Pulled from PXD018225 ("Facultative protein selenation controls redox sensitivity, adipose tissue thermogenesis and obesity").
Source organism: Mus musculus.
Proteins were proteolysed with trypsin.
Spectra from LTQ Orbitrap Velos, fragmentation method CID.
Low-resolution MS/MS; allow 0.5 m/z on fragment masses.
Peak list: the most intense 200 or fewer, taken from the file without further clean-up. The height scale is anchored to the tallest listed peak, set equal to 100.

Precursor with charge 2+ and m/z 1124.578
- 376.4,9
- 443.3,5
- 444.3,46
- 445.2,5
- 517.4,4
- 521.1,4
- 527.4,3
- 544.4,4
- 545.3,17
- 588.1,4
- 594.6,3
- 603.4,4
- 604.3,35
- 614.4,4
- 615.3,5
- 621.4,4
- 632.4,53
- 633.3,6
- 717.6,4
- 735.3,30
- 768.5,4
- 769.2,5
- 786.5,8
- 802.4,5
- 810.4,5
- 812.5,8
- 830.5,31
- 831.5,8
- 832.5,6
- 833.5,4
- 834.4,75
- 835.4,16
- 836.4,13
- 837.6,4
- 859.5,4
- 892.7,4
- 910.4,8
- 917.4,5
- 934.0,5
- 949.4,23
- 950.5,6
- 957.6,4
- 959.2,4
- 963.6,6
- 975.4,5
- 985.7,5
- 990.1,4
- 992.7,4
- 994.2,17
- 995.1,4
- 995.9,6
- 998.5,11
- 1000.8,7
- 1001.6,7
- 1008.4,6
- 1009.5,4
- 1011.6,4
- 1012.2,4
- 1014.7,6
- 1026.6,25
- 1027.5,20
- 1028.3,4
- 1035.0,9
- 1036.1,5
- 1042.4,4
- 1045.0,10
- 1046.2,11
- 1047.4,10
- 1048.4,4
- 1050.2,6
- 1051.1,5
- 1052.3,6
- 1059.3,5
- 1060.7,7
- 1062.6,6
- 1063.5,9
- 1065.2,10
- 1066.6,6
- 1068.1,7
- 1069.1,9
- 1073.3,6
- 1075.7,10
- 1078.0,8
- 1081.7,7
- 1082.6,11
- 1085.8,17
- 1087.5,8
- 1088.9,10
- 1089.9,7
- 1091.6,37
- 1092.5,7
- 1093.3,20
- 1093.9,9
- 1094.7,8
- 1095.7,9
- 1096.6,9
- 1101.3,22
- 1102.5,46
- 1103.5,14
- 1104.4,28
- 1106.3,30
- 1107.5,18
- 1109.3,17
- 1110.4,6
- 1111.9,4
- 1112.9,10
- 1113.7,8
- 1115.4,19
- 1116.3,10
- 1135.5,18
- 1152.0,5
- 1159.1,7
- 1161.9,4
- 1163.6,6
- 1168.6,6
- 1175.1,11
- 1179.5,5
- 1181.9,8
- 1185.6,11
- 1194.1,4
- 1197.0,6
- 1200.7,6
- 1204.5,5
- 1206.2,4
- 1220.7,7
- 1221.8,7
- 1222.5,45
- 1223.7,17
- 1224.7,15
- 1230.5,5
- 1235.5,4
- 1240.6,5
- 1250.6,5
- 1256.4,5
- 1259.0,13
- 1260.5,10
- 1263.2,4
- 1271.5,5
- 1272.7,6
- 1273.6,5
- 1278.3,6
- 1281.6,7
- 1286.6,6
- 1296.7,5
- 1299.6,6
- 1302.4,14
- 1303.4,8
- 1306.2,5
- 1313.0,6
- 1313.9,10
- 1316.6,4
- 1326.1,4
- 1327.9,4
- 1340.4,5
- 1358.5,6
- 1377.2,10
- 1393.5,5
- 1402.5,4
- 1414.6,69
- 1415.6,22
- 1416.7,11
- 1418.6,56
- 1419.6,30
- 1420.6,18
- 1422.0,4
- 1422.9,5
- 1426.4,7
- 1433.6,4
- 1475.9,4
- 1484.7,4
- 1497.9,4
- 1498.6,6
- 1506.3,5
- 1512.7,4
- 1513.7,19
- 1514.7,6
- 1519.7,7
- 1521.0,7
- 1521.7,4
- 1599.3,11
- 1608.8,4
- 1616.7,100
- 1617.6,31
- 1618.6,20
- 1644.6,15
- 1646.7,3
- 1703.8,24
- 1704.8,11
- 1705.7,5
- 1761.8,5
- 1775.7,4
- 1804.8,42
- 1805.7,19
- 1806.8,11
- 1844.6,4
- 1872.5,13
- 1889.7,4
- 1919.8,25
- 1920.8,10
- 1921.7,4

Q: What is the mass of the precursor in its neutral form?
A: From (m/z − 1.00728) × 2 we get 2247.141 Da.

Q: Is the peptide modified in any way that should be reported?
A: Yes, modified as follows: a TMT 6/10/11-plex tag on the N-terminus, N-ethylmaleimide on C14 and a TMT 6/10/11-plex tag on K15.

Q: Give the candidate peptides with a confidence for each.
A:
1) (tmt)-VDTSPTPVSWDVMC(nem)K(tmt) (prob. 0.99)

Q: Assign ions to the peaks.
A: y1 at 376.4; b2 at 444.3; b2 iso1 at 445.2; a3 at 517.4; b3 at 545.3; y2 at 604.3; b4 at 632.4; b4 iso1 at 633.3; y3 at 735.3; a6 at 802.4; b6-H2O at 812.5; b6 at 830.5; b6 iso1 at 831.5; y4 at 834.4; y4 iso1 at 835.4; y5 at 949.4; y5 iso1 at 950.5; b8-H2O at 1008.4; b8-H2O iso1 at 1009.5; b8 at 1026.6; b8 iso1 at 1027.5; b9 at 1113.7; precursor-H2O²⁺ at 1115.4; y6 at 1135.5; y7-H2O at 1204.5; y7 at 1222.5; y7 iso1 at 1223.7; b10-H2O at 1281.6; b10 at 1299.6; b11 at 1414.6; b11 iso1 at 1415.6; y9 at 1418.6; y9 iso1 at 1419.6; b12 at 1513.7; b12 iso1 at 1514.7; y10 at 1519.7; y11 at 1616.7; y11 iso1 at 1617.6; y12 at 1703.8; y12 iso1 at 1704.8; y13 at 1804.8; y13 iso1 at 1805.7; y14 at 1919.8; y14 iso1 at 1920.8